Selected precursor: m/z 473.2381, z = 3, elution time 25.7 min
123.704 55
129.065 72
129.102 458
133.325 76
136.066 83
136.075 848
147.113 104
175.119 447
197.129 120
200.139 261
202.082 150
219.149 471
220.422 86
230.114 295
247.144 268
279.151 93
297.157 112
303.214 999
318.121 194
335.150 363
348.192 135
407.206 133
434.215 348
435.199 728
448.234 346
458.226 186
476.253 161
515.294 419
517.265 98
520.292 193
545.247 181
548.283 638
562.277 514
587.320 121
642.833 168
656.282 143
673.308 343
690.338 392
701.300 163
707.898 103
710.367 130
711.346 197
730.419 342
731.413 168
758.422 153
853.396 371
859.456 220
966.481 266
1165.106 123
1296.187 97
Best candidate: QSVHLYQNLC(+57.02)R (99%)
Modifications: carbamidomethylation on C10; Mass error: -0.5 ppm; Share of listed intensity explained: 49%; Backbone bonds with an ion: 7 of 10; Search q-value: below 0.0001; Protein match: Large ribosomal subunit protein mL67 (MHR1, Q06630); Protein's organism: Saccharomyces cerevisiae; Order not shown by the fragments: Q1-H4
Ion assignments:
| m/z | ion |
|---|---|
| 136.075 | immonium Y |
| 175.119 | y1 |
| 297.157 | b3-H2O |
| 318.121 | y2-NH3 |
| 335.150 | y2 |
| 434.215 | b4-H2O |
| 435.199 | b4-NH3 |
| 448.234 | y3 |
| 545.247 | y4-NH3 |
| 548.283 | b5-NH3 |
| 562.277 | y4 |
| 673.308 | y5-NH3 |
| 690.338 | y5 |
| 710.367 | b6-H2O |
| 711.346 | b6-NH3 |
| 853.396 | y6 |
| 966.481 | y7 |

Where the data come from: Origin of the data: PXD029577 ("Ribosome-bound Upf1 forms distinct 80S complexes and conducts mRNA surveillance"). The origin of the sample is Saccharomyces cerevisiae. The study asks when and how the nonsense-mediated mRNA decay factors Upf1, Upf2 and Upf3 associate with ribosomes in yeast. FLAG-tagged wild-type and mutant Upf proteins were immunopurified with their bound ribosomes, and the input and immunopurified ribosome fractions were analysed by mass spectrometry. Biological triplicates of each strain were measured in technical triplicate. The sample: method: Orbitrap Fusion Lumos, C-terminal FLAG tag dataset. Protein digestion was performed with trypsin.